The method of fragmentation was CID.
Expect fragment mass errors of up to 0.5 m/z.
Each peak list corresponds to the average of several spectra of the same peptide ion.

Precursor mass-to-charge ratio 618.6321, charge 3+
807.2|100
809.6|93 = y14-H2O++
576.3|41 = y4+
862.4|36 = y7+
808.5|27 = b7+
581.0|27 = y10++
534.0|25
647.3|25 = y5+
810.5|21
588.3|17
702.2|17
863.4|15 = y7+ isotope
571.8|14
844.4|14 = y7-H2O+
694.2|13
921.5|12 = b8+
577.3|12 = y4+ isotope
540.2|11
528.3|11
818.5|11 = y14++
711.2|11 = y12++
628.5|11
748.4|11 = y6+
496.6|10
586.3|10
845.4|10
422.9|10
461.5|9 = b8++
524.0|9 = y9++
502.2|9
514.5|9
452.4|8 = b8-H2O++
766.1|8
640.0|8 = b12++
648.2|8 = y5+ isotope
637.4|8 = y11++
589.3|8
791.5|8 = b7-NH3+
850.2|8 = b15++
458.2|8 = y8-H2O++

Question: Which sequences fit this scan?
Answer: AFSQFLNLANTAEQYH
Probability: 0.99